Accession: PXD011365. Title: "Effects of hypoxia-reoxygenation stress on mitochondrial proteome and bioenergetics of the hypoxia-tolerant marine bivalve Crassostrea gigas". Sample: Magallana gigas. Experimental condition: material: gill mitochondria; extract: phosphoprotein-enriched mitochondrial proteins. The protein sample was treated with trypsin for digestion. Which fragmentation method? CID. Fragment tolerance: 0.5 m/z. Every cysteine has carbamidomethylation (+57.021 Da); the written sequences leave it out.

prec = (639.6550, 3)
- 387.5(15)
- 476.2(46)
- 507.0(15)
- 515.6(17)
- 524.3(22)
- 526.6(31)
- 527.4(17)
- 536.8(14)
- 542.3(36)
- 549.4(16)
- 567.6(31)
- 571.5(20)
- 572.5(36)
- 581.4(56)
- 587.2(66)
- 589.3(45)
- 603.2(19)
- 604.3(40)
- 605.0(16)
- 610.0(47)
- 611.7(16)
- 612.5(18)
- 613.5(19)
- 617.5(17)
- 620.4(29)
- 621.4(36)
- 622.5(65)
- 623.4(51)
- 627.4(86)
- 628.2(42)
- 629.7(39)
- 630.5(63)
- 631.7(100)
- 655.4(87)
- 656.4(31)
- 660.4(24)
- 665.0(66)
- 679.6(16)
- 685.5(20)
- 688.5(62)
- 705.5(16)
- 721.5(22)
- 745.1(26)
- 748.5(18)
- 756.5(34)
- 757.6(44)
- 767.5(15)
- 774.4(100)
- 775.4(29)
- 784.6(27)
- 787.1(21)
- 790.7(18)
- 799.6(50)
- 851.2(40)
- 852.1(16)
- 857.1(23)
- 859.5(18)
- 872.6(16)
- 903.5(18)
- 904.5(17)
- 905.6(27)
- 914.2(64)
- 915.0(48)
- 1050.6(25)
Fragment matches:
m/z 476.2: y4+
m/z 524.3: b5-H2O+ or y9++
m/z 542.3: b5+
m/z 572.5: b10++
m/z 581.4: y10++
m/z 589.3: y5+
m/z 620.4: b11-H2O++
m/z 629.7: b11++
m/z 631.7: y11++
m/z 655.4: b6+
m/z 656.4: b6+ isotope
m/z 660.4: y6+
m/z 665.0: b12++
m/z 688.5: y12++
m/z 721.5: b13++
m/z 745.1: y13++
m/z 756.5: b7+
m/z 774.4: y7+
m/z 775.4: y7+ isotope
m/z 799.6: b14++
m/z 857.1: b15++
m/z 859.5: y15++
m/z 905.6: b16-H2O++
Possible peptides:
  AQTQLLTNCINALRDDA (99%)
Modifications: only the fixed ones
Chemical formula: C78H133N25O29S
Monoisotopic mass: 1915.9422 Da
Error: +0.5 ppm
Cleavages seen: 11 of 16
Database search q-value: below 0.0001
Protein: Sorting nexin (CGI_10006896, K1PEW1)
Protein positions: 391-407
Measured neutral mass: 1915.943 Da